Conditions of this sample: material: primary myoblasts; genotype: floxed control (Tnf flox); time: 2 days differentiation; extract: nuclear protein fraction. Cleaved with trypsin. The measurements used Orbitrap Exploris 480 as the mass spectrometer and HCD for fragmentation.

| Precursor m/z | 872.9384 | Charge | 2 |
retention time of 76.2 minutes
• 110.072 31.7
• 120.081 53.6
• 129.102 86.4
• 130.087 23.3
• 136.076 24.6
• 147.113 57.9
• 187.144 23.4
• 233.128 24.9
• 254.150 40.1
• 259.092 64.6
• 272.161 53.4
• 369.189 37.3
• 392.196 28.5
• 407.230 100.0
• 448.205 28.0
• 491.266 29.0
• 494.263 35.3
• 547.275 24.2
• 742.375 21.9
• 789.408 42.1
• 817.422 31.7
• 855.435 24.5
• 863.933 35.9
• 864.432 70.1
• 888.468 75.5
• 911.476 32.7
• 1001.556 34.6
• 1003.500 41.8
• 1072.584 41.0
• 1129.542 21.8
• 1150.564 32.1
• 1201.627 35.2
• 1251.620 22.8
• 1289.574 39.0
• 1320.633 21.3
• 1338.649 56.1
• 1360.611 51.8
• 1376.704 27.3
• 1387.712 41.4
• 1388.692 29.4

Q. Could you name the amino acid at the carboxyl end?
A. Lysine (K).

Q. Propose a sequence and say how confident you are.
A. RPDTSFLWFTSPYK (prob. 99%)

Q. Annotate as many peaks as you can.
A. imm. F (120.081), y1-H2O+ (129.102), y1-NH3+ (130.087), imm. Y (136.076), y1+ (147.113), b3+ (369.189), y3+ (407.230), y4+ (494.263), y6+ (742.375), b7+ (817.422), prec-H2O++ (863.933), prec-NH3++ (864.432), b8+ (1003.500), b9+ (1150.564), b10+ (1251.620), b11-H2O+ (1320.633), b11+ (1338.649), y11+ (1376.704)

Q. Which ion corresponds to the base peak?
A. m/z 407.230 represents y3+, namely the last 3 residues (PYK), charge 1+.

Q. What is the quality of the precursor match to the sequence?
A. A theoretical m/z of 872.9383 puts the error at +0.1 ppm.

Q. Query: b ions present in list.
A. b3, b7, b8, b9, b10 and b11.